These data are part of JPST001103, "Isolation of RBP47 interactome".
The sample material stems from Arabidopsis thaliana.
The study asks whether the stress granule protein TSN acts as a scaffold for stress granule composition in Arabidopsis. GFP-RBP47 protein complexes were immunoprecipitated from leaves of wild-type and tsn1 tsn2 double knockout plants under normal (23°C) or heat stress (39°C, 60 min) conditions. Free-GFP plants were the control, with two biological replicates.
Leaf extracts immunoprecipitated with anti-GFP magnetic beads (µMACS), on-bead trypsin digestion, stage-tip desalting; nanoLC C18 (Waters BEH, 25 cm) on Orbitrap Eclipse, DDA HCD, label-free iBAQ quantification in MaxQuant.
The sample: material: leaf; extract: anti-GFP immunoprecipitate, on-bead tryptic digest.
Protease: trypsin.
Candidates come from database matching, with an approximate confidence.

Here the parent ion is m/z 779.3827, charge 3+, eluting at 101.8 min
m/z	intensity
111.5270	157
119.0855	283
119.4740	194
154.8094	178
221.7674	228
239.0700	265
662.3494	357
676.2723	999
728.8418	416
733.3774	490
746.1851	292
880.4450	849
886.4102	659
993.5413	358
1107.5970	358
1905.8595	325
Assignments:
mz,ion
676.2723,b6
880.4450,y8
886.4102,b8
733.3774,y7
728.8418,b13²⁺
1107.5970,y10
993.5413,y9
662.3494,y6
Peptide matches:
- RDEGSMPIQNTNLFAALDTSR - 0.90
Mods: none; Formula: C97H158N30O35S; Theoretical neutral mass: 2335.1227 Da; Measured neutral mass: 2335.126 Da; Residues the ladder does not order: R1-M6, P7-I8, Q9-T11, A16-R21